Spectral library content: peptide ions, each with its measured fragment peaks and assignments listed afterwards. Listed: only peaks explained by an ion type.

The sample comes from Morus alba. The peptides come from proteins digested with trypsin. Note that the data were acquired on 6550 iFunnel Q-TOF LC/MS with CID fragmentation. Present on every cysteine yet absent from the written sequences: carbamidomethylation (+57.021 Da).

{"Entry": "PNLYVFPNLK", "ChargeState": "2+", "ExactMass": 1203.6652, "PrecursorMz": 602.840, "peaks": [[70.065, 70, "Imm-P"], [84.079, 12, "Imm-K-NH3"], [120.078, 15, "Imm-F"], [147.111, 25, "y1"], [184.104, 19, "a2"], [212.101, 100, "b2"], [325.185, 76, "b3"], [471.287, 53, "y4"], [488.250, 24, "b4"], [618.357, 19, "y5"], [717.430, 36, "y6"], [734.383, 16, "b6"], [880.492, 60, "y7"], [993.571, 20, "y8"], [1107.626, 20, "y9"]]}
ID confidence: 99%